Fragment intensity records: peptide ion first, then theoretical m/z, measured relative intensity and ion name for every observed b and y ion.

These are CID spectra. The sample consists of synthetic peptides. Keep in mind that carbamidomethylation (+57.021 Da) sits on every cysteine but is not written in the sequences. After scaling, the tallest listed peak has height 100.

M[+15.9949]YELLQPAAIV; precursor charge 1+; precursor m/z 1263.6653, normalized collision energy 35
440.149 6 [b3]
470.297 8 [y5]
553.233 11 [b4]
598.356 9 [y6]
666.317 18 [b5]
711.440 1 [y7]
794.375 46 [b6]
824.524 1 [y8]
891.428 2 [b7]
953.567 1 [y9]
962.465 8 [b8]
1033.502 43 [b9]
1146.586 100 [b10]

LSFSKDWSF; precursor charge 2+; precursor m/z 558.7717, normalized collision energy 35
166.086 10 [y1]
201.123 18 [b2]
253.118 15 [y2]
282.163 2 [b5++]
348.192 2 [b3]
432.716 2 [b7++]
435.224 7 [b4]
439.198 4 [y3]
458.714 54 [y7++]
476.232 19 [b8++]
502.230 7 [y8++]
678.346 6 [b6]
682.320 19 [y5]
769.352 40 [y6]
864.425 26 [b7]
916.420 100 [y7]
951.457 49 [b8]
1003.452 19 [y8]

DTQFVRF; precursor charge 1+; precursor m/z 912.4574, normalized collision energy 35
492.209 4 [b4]
591.277 3 [b5]
696.383 2 [y5]
747.378 8 [b6]
797.430 100 [y6]

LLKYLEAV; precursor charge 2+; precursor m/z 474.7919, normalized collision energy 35
189.123 14 [y2]
227.175 24 [b2]
318.166 9 [y3]
355.270 7 [b3]
380.734 4 [b6++]
416.252 80 [b7++]
418.250 1 [y7++]
431.250 2 [y4]
518.334 3 [b4]
594.313 13 [y5]
631.418 20 [b5]
722.408 95 [y6]
760.460 33 [b6]
831.497 100 [b7]
835.492 7 [y7]

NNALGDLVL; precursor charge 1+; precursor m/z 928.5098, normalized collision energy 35
300.130 3 [b3]
413.214 4 [b4]
470.236 3 [b5]
585.263 6 [b6]
629.387 7 [y6]
698.347 27 [b7]
700.424 4 [y7]
797.415 100 [b8]

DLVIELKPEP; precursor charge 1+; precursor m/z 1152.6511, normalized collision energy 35
328.187 5 [b3]
342.166 6 [y3]
441.271 13 [b4]
470.261 14 [y4]
570.313 91 [b5]
583.345 12 [y5]
683.397 100 [b6]
712.388 5 [y6]
811.492 10 [b7]
825.472 5 [y7]
908.545 10 [b8]
924.540 2 [y8]
1037.624 92 [y9]